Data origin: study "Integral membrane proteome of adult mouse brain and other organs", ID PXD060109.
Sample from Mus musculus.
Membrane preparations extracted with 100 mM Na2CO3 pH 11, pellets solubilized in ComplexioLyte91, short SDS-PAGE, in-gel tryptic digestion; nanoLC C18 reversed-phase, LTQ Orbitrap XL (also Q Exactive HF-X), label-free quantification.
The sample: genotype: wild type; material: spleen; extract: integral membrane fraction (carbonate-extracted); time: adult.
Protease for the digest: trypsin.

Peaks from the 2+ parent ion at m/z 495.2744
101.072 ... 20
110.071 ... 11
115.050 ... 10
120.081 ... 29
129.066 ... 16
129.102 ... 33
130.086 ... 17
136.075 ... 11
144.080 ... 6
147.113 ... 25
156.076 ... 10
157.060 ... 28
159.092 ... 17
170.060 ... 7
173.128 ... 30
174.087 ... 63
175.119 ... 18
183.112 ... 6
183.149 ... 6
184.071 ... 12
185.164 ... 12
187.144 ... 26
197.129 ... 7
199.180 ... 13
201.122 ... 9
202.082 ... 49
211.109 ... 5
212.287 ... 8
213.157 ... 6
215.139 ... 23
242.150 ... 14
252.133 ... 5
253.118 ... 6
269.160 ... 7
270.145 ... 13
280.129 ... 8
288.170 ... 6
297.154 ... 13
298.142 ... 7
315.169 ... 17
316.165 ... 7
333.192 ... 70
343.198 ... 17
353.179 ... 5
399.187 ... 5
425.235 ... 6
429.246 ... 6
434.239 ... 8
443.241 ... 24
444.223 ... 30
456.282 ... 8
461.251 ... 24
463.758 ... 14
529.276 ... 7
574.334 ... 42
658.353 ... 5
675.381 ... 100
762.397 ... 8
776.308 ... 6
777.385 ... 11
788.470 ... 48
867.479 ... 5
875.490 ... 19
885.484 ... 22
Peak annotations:
* 101.072 = Q immonium
* 129.102 = y1-18
* 130.086 = y1-17
* 147.113 = y1
* 159.092 = W immonium
* 173.128 = SL-28 internal
* 174.087 = a2
* 183.112 = SL-18 internal
* 184.071 = b2-18
* 187.144 = LT-28 internal
* 197.129 = LT-18 internal
* 201.122 = SL internal
* 202.082 = b2
* 215.139 = LT internal
* 242.150 = LQ internal
* 297.154 = b3-18
* 298.142 = b3-17
* 315.169 = b3
* 316.165 = y2-17
* 333.192 = y2
* 343.198 = TLQ internal
* 399.187 = b4-17
* 429.246 = y7-18^2
* 443.241 = y3-18
* 444.223 = y3-17
* 456.282 = LTLQ internal
* 461.251 = y3
* 529.276 = TLQW internal
* 574.334 = y4
* 658.353 = y5-17
* 675.381 = y5
* 788.470 = y6
* 875.490 = y7
Candidate sequences:
- NSLTLQWK [near certain]
PTMs: none | Formula: C45H72N12O13 | Calculated monoisotopic mass: 988.5342 Da | Error: +0.1 ppm | Share of listed intensity explained: 71% | Bonds covered: 7 of 7 | Source protein: Fibronectin type-III domain-containing protein 3A (Fndc3a, Q8BX90) | Residues: 385-392 | Organism: Mus musculus